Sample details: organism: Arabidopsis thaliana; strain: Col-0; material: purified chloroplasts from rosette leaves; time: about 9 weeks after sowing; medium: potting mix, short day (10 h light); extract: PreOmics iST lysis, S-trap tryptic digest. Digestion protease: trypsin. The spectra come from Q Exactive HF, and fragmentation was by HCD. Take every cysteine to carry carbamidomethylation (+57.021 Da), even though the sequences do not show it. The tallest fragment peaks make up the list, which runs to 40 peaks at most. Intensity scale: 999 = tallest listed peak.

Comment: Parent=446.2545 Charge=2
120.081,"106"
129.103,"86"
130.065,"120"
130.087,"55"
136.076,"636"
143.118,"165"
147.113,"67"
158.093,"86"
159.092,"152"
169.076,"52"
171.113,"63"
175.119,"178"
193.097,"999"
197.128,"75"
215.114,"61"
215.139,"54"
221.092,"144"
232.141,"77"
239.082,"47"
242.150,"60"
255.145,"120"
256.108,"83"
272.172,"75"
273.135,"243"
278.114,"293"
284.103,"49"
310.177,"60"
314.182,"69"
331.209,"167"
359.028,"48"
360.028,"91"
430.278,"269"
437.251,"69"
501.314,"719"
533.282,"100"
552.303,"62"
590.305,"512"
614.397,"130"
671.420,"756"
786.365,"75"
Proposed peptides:
1) GYGLAVVGR	confident
Formula: C40H66N12O11
Calculated mass: 890.4974 Da
Cleavages seen: 7 of 8
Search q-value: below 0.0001
Precursor neutral mass: 890.494 Da
Order not fixed by the main ion series: G1-Y2
Peak identities: 193.097 -> a2, 671.420 -> y7, 501.314 -> y5, 136.076 -> imm. Y, 278.114 -> b3, 430.278 -> y4, 175.119 -> y1, 331.209 -> y3, 143.118 -> int. GL-CO, 221.092 -> b2, 614.397 -> y6, 158.093 -> y1-NH3, 232.141 -> y2, 314.182 -> y3-NH3, 437.251 -> p-H2O++, 171.113 -> int. GL, 215.114 -> y2-NH3, 242.150 -> int. GLA